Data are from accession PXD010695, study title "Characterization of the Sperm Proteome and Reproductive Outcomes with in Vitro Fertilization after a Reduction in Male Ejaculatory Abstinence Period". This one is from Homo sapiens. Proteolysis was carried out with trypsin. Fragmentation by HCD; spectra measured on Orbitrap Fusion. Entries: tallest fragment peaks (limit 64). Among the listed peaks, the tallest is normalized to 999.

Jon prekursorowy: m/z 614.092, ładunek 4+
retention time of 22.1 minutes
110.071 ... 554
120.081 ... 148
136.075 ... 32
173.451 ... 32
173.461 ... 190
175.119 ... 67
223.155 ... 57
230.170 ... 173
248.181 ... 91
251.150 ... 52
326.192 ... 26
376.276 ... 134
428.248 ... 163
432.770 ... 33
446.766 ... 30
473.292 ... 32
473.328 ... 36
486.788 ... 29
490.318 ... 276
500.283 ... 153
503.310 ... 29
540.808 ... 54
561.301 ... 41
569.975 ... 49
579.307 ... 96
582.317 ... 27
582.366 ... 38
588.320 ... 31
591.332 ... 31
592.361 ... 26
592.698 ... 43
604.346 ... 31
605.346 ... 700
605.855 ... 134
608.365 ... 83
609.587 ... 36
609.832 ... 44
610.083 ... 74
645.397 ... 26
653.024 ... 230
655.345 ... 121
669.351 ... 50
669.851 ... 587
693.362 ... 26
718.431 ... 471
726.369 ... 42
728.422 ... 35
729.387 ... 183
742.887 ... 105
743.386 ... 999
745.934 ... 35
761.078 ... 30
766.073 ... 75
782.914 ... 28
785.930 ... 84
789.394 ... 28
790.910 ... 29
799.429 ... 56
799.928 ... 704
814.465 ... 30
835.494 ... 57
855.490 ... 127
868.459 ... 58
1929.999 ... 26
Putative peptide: [TMT6plex]-NYK[TMT6plex]SEEEFIHIN[Deamidated]NK[TMT6plex], 0.90
Calculated mass: 2452.3207 Da; Cleavages seen: 9 of 13; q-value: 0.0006; From protein: Lysine--tRNA ligase (KARS1, Q15046); Neutral mass: 2452.339 Da; Residues whose order the peaks leave open: N1-K3, S4-E5
Interpreted peaks:
- 110.07: imm H
- 120.08: imm F
- 136.08: imm Y
- 223.16: int. IH-CO
- 230.17: tag ion
- 251.15: int. IH
- 376.28: y1
- 428.25: y5(2+)
- 432.77: b3(2+)
- 473.29: y2-NH3
- 490.32: y2
- 540.81: b5(2+)
- 579.31: b10(3+)
- 588.32: y3-NH3
- 605.35: y3
- 608.37: int. YK[TMT6plex]S
- 609.59: p-H2O(4+)
- 609.83: p-NH3(4+)
- 610.08: p-NH3(4+)+i
- 655.35: b12(3+)
- 669.85: b7(2+)
- 693.36: b13(3+)
- 718.43: y4
- 742.89: y10-H2O(2+)
- 743.39: b8(2+)
- 799.93: b9(2+)
- 855.49: y5
- 868.46: b10(2+)